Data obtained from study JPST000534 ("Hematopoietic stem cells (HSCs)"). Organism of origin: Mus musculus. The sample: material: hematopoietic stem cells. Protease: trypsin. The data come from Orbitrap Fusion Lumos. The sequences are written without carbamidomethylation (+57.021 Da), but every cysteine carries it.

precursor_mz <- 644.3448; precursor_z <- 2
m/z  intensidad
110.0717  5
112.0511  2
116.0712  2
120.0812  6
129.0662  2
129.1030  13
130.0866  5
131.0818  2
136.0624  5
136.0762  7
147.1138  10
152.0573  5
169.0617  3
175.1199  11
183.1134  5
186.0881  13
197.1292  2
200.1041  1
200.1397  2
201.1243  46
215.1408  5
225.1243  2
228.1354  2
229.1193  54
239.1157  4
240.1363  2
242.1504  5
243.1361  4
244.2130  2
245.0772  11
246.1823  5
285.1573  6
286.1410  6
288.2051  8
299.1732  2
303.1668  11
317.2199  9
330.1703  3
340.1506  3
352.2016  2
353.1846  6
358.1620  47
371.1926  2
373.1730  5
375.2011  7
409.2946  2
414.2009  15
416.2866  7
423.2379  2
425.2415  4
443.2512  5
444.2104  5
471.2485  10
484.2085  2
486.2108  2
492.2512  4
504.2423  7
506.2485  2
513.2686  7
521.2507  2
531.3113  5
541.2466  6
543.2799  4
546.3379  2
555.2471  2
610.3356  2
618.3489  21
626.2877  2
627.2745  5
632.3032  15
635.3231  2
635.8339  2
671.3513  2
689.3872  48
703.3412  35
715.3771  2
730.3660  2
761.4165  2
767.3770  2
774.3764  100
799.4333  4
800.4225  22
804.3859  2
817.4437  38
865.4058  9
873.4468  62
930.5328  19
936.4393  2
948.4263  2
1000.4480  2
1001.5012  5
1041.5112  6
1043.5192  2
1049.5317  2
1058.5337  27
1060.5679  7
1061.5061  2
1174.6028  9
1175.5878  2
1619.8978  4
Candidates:
#1 LDELQASDVAVK [0.99]
Formula: C55H94N14O21; Calculated monoisotopic mass: 1286.6718 Da; Precursor error: +2.5 ppm; Explained intensity: 43%; Species: Mus musculus; Order not shown by the fragments: none
Peaks accounted for:
| m/z | ion |
|---|---|
| 147.1138 | y1 |
| 246.1823 | y2 |
| 317.2199 | y3 |
| 416.2866 | y4 |
| 531.3113 | y5 |
| 618.3489 | y6 |
| 689.3872 | y7 |
| 817.4437 | y8 |
| 930.5328 | y9 |
| 1174.6028 | y11 |
| 229.1193 | b2 |
| 358.1620 | b3 |
| 471.2485 | b4 |
| 129.1030 | y1-18 |
| 130.0866 | y1-17 |
| 799.4333 | y8-18 |
| 800.4225 | y8-17 |
| 340.1506 | b3-18 |
| 201.1243 | a2 |
| 330.1703 | a3 |
| 443.2512 | a4 |
| 635.8339 | precursor-17(2+) |
| 353.1846 | int. ELQ-18 |
| 371.1926 | int. ELQ |
| 373.1730 | int. ASDV |
Likely interfering peptide: DLGQVAAQEAER, charge 2, m/z 643.82; its peaks: y1 175.1199, b3 286.1410, y3 375.2011, b4 414.2009, y4 504.2423, b5 513.2686, y5 632.3032, y6 703.3412, y7 774.3764, y8 873.4468, y9 1001.5012, y10 1058.5337